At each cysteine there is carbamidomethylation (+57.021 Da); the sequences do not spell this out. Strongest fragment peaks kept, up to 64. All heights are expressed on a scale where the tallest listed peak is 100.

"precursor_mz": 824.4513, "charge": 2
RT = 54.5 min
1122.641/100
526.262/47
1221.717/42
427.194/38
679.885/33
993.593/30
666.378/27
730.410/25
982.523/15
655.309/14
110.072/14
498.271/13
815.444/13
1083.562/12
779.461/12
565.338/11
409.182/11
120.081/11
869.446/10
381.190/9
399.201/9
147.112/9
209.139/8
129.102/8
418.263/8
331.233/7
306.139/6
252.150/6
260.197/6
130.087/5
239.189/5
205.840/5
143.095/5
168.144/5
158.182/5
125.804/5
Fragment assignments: 147.112 (y1 +K); 260.197 (y2 +L); 331.233 (y3 +A); 418.263 (y4 +S); 565.338 (y5 +F); 666.378 (y6 +T); 779.461 (y7 +L); 993.593 (y9 +TL); 1122.641 (y10 +E); 1221.717 (y11 +V); 679.885 (y12^2 +H); 730.410 (y13^2 +T); 427.194 (b4); 526.262 (b5 +V); 655.309 (b6 +E); 869.446 (b8 +TL); 982.523 (b9 +L); 1083.562 (b10 +T); 129.102 (y1-H2O); 130.087 (y1-NH3); 409.182 (b4-H2O); 399.201 (a4); 815.444 (prec-H2O^2); 110.072 (imm(H)); 120.081 (imm(F))
Sequences that fit: {"TSTHVETLLTFSALK": 0.99}
Chemical formula: C74H122N18O24 | Theoretical neutral mass: 1646.8879 Da | Precursor error: +0.1 ppm | Explained intensity: 88% | Bonds covered: 12 of 14 | Measured neutral mass: 1646.888 Da

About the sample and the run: The sample comes from Homo sapiens. Fragmentation was carried out by HCD.